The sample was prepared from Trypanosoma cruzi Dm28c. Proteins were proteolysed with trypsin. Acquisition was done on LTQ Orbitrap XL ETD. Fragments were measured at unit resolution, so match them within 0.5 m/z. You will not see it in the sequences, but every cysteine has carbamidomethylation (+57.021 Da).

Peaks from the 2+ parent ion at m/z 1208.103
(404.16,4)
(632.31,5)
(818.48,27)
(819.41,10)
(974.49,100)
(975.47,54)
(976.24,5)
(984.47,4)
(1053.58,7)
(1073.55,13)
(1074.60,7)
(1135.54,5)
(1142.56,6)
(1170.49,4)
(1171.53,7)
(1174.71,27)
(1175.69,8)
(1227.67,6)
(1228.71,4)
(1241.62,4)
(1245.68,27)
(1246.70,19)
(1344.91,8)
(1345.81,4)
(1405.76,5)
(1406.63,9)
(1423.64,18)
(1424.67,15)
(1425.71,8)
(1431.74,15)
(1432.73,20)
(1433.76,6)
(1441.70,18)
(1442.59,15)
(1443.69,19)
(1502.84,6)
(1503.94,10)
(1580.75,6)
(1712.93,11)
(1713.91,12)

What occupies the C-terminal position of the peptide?
R, arginine.

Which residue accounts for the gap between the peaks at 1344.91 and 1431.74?
A residue mass of 87.03, that of serine (S), matches the observed gap of 86.83.

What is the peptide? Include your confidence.
VACEENPLASVATVGVWLDAGTR (confidence 99%)

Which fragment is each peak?
404.16: y4; 632.31: y6; 818.48: y7; 974.49: y9; 1073.55: y10; 1174.71: y11; 1245.68: y12; 1344.91: y13; 1431.74: y14; 1502.84: y15; 1712.93: y17; 984.47: b9; 1170.49: b11; 1241.62: b12; 1441.70: b14; 1227.67: y12-H2O; 1053.58: b10-H2O; 1423.64: b14-H2O; 1580.75: b16-NH3; 1142.56: a11; 819.41: y7 iso1; 975.47: y9 iso1; 1074.60: y10 iso1; 1175.69: y11 iso1; 1246.70: y12 iso1; 1345.81: y13 iso1; 1442.59: b14 iso1; 1713.91: y17 iso1

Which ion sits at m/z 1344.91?
m/z 1344.91 is labelled y13, which refers to the last 13 residues (VATVGVWLDAGTR), charge 1+.

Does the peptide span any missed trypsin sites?
Missed cleavages: none.

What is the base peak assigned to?
The m/z 974.49 peak is y9, meaning the last 9 residues (GVWLDAGTR), charge 1+.